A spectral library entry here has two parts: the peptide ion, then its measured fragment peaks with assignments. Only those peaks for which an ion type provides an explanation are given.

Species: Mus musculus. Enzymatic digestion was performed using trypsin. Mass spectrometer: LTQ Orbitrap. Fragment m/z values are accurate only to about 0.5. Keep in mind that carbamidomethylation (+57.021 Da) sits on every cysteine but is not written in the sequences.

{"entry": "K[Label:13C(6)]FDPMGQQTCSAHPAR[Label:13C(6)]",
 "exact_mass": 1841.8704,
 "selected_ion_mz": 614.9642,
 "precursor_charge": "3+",
 "mz_values": [349.3, 379.3, 397.3, 398.3, 486.3, 520.6, 557.6, 591.3, 600.3, 626.4, 627.4, 644.4, 645.4, 675.6, 723.9, 747.8, 781.5, 804.5, 855.2, 905.4],
 "intensity_values": [24, 5, 18, 6, 13, 5, 5, 9, 18, 41, 15, 11, 5, 7, 100, 14, 27, 13, 71, 9],
 "ion": ["y3", "b3-H2O", "b3", "b3+i", "y4", "b9²⁺", "y5", "b10-H2O²⁺", "b10²⁺", "y6-H2O", "y6-H2O+i", "y6", "y6+i", "y12²⁺", "y13²⁺", "b13²⁺", "y14²⁺", "y7", "y15²⁺", "y8"]}
Posterior probability: 99%

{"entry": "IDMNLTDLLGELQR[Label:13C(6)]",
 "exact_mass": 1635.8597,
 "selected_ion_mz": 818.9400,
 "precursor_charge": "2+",
 "mz_values": [422.4, 473.9, 551.4, 608.2, 703.2, 704.9, 721.5, 810.0, 834.5, 916.5, 949.5, 1011.4, 1029.4, 1050.5, 1069.4, 1163.6, 1197.7, 1277.5],
 "intensity_values": [22, 9, 10, 100, 6, 7, 21, 26, 6, 7, 19, 12, 23, 30, 5, 21, 10, 7],
 "ion": ["y3", "b4", "y4", "y5", "y6-H2O", "y12²⁺", "y6", "parent-H2O²⁺", "y7", "b8", "y8", "b9-H2O", "b9", "y9", "b10-NH3", "y10", "b11-H2O", "y11"]}
Posterior probability: 99%

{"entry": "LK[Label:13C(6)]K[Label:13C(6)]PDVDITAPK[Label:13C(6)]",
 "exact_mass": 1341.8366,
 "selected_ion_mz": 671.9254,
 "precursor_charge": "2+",
 "mz_values": [248.3, 250.2, 382.6, 535.5, 548.3, 594.5, 650.5, 651.7, 662.9, 693.6, 808.6, 846.6, 864.6, 961.6, 962.6, 1093.8, 1095.0, 1095.7],
 "intensity_values": [9, 3, 4, 10, 63, 4, 5, 2, 13, 2, 6, 3, 5, 100, 14, 11, 8, 20],
 "ion": ["b2", "y2", "b3", "y5", "y10²⁺", "b5", "y6", "y6+i", "parent-H2O²⁺", "b6", "b7", "y8-H2O", "y8", "y9", "y9+i", "b10", "b10+i", "y10"]}
Posterior probability: 99%